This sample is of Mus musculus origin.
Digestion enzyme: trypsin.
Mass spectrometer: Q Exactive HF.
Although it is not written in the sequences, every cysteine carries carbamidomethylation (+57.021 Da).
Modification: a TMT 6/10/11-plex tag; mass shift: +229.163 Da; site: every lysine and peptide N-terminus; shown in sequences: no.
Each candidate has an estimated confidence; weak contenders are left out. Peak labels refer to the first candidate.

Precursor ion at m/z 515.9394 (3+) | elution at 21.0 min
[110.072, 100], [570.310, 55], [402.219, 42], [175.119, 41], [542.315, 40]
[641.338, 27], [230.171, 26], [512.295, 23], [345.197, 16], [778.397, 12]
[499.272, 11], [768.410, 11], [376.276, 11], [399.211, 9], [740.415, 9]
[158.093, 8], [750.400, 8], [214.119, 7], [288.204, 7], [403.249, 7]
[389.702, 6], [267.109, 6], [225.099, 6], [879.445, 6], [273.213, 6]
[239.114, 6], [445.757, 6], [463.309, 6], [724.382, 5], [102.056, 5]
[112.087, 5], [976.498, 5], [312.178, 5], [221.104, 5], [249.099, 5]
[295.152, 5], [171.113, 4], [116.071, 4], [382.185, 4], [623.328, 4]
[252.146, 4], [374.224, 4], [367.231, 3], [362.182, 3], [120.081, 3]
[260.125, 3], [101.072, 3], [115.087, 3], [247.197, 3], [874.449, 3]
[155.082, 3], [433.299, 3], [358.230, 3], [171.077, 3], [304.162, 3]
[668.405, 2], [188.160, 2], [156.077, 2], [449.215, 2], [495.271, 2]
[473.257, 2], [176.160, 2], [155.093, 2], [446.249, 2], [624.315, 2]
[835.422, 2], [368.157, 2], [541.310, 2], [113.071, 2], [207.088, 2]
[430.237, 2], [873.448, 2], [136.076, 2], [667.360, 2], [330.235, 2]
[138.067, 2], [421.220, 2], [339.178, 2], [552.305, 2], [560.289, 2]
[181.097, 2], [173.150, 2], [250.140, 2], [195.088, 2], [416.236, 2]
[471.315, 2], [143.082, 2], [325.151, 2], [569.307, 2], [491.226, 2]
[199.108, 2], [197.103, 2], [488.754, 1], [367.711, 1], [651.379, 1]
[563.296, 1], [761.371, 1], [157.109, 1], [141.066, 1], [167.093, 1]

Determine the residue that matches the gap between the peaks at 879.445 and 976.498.
The match is proline (P): gap 97.053, residue mass 97.053.

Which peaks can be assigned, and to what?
[(175.12, "y1 +R"), (312.18, "y2 +H"), (399.21, "y3 +S"), (512.30, "y4 +L"), (641.34, "y5 +E"), (778.40, "y6 +H"), (389.70, "y6^2"), (879.45, "y7 +T"), (976.50, "y8 +P"), (488.75, "y8^2"), (345.20, "b1 +D"), (402.22, "b2 +G"), (499.27, "b3 +P"), (570.31, "b4 +A"), (667.36, "b5 +P"), (768.41, "b6 +T"), (157.11, "y1-18"), (158.09, "y1-17"), (295.15, "y2-17"), (382.19, "y3-17"), (495.27, "y4-17"), (623.33, "y5-18"), (624.32, "y5-17"), (761.37, "y6-17"), (552.31, "b4-18"), (750.40, "b6-18"), (374.22, "a2"), (542.32, "a4"), (740.42, "a6"), (155.08, "GP internal"), (171.11, "PT-28 internal"), (181.10, "PT-18 internal"), (197.10, "SH-28 internal"), (199.11, "PT internal"), (207.09, "SH-18 internal"), (221.10, "TH-18 internal"), (225.10, "SH internal"), (239.11, "TH internal"), (249.10, "HE-18 internal"), (267.11, "HE internal"), (368.16, "THE internal"), (102.06, "immonium E"), (110.07, "immonium H"), (112.09, "immonium R-17"), (230.17, "whole tag")]

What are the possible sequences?
DGPAPTHELSHR [almost certain]

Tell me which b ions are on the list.
b1, b2, b3, b4, b5 and b6.

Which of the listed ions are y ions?
y1, y2, y3, y4, y5, y6, y7 and y8.

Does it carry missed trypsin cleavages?
It has none.